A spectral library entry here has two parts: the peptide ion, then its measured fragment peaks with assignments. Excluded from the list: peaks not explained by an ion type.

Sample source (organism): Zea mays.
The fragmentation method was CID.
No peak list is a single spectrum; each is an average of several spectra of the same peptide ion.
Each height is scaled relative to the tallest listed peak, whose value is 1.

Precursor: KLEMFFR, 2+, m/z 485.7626
842.41 1.00 y6
729.33 0.88 y5
600.29 0.41 y4
711.31 0.18 y5-H2O
469.25 0.10 y3
477.24 0.08 p-NH3++
305.16 0.05 y2-NH3
825.38 0.04 y6-NH3
Reliability: 98%

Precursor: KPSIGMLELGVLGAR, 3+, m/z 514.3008
572.34 1.00 y6
856.45 0.63 b8
685.43 0.46 y7
416.25 0.43 y4
614.32 0.37 b6
727.41 0.36 b7
1026.55 0.17 b10
303.17 0.17 y3
814.47 0.16 y8
796.46 0.08 y8-H2O
699.41 0.07 a7
Reliability: 99%

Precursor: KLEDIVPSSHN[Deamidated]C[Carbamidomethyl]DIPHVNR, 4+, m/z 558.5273
622.33 1.00 y5
767.34 0.67 y13++
599.33 0.38 b5
525.28 0.34 y4
698.40 0.32 b6
735.41 0.26 y6
571.34 0.25 a5
486.25 0.22 b4
388.22 0.22 y3
1125.49 0.22 y9
631.78 0.20 y10++
1010.47 0.20 y8
511.89 0.18 y13+++
748.83 0.18 b13++
718.81 0.16 y12++
311.67 0.15 y5++
675.29 0.12 y11++
816.87 0.12 y14++
524.20 0.12 internal PSSHN[Deamidated]
670.40 0.11 a6
850.44 0.11 y7
563.25 0.11 y9++
605.31 0.11 y5-NH3
758.33 0.11 y13-H2O++
528.14 0.10 internal HN[Deamidated]C[Carbamidomethyl]D
245.07 0.10 internal ED
582.31 0.09 b5-NH3
409.18 0.09 internal PSSH
468.24 0.09 b4-H2O
289.16 0.08 y2
Reliability: 99%